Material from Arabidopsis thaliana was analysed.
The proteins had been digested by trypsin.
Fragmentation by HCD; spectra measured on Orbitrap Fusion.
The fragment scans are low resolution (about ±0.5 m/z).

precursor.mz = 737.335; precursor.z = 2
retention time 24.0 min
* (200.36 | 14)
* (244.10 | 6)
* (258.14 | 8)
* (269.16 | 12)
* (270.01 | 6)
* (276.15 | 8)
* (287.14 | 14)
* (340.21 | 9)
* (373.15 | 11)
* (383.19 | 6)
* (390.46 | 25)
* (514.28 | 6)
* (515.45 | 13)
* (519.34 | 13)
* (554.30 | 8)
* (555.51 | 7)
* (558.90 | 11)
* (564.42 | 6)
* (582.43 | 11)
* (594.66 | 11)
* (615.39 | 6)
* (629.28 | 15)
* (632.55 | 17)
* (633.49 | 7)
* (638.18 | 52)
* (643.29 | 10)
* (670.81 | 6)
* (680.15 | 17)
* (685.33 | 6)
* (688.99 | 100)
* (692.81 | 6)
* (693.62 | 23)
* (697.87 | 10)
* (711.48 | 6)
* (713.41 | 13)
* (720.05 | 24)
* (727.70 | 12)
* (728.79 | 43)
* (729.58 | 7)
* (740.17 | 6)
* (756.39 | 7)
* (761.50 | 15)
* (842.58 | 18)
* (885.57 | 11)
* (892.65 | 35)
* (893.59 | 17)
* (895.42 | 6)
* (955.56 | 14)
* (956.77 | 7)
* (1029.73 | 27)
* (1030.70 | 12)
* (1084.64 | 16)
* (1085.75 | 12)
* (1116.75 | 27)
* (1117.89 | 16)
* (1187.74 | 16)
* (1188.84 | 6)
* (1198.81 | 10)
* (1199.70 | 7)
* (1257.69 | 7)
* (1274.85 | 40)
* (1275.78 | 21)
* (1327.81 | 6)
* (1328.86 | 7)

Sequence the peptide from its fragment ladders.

The 2+ precursor ion, m/z 737.335, has neutral mass 1472.655 Da.

y series (read from the C-terminus; start 19.018, water plus a proton):
y ion 390.46: +371.44 = an unassigned stretch
y ion 519.34: +128.88 = E
y ion 632.55: +113.21 = L/I
y ion 761.50: +128.95 = E
y ion 892.65: +131.15 = M
y ion 1029.73: +137.08 = H
y ion 1116.75: +87.02 = S
y ion 1187.74: +70.99 = A
y ion 1274.85: +87.11 = S
Between the last y ion and the whole peptide (MH+): 198.81 = possibly A + K/Q

For the b series, read from the N-terminus and start from a proton (1.007):
b2 200.36: +199.35 = possibly A + K/Q
b ion 582.43: +382.07 = an unassigned stretch
b ion 713.41: +130.98 = M
b ion 842.58: +129.17 = E
b ion 955.56: +112.98 = L/I
b ion 1084.64: +129.08 = E
b ion 1198.81: +114.17 = N
b ion 1327.81: +129.00 = E
From the last b ion to the whole peptide (MH+ - H2O): 127.84 = K/Q

So far the sequence reads <199.35>SASHMELENE(K/Q), with masses in place of the unread parts. Read L as L or I.

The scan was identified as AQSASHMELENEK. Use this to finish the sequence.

The gap of 199.35 is AQ, calculated 199.096.
The peptide's calculated mass is 1472.657 Da.

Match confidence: 99%
Labelled peaks:
390.46 → y(3)
519.34 → y(4)
632.55 → y(5)
761.50 → y(6)
892.65 → y(7)
1029.73 → y(8)
515.45 → y(8)²⁺
1116.75 → y(9)
558.90 → y(9)²⁺
1187.74 → y(10)
594.66 → y(10)²⁺
1274.85 → y(11)
638.18 → y(11)²⁺
200.36 → b(2)
582.43 → b(6)
713.41 → b(7)
842.58 → b(8)
955.56 → b(9)
1084.64 → b(10)
1198.81 → b(11)
1327.81 → b(12)
1257.69 → y(11)-NH3
564.42 → b(6)-H2O
728.79 → prec-H2O²⁺
633.49 → y(5) M+1
893.59 → y(7) M+1
1030.70 → y(8) M+1
1085.75 → b(10) M+1
1117.89 → y(9) M+1
1188.84 → y(10) M+1
1199.70 → b(11) M+1
1275.78 → y(11) M+1